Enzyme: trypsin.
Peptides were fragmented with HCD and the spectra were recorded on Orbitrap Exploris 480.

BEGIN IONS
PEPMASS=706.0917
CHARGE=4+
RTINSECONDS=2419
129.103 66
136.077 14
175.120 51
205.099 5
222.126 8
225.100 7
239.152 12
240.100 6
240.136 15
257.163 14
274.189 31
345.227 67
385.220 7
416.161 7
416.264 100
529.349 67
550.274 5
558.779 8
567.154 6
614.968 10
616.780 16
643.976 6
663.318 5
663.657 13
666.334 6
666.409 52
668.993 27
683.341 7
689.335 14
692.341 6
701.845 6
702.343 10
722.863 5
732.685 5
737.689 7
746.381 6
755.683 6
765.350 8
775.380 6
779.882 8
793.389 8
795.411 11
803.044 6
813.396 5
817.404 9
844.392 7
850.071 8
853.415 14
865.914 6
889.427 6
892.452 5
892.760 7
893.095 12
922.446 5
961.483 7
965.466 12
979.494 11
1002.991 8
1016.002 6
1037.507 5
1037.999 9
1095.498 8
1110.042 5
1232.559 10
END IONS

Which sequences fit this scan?
KQQGYSTVSHFNIVHYDC[+47.9847]HLAAVR
Confidence: 0.90

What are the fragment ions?
136.077: imm. Y | 175.120: y1 | 225.100: int(SH) | 239.152: b2-H2O | 240.136: b2-NH3 | 257.163: b2 | 274.189: y2 | 345.227: y3 | 385.220: b3 | 416.161: int(HYD) | 416.264: y4 | 529.349: y5 | 558.779: b10²⁺ | 567.154: int(HYDC[+47.9847]) | 614.968: y15³⁺ | 616.780: y10²⁺ | 643.976: y16³⁺ | 666.409: y6 | 668.993: b17³⁺ | 689.335: b12²⁺ | 692.341: b6 | 701.845: p-NH3⁴⁺ | 722.863: y12²⁺ | 775.380: b7-H2O | 779.882: y13²⁺ | 793.389: b7 | 795.411: b14²⁺ | 817.404: y7 | 850.071: b22³⁺ | 853.415: y14²⁺ | 892.452: b8 | 961.483: b9-H2O | 965.466: y16²⁺ | 979.494: b9 | 1002.991: b17²⁺ | 1095.498: y9 | 1232.559: y10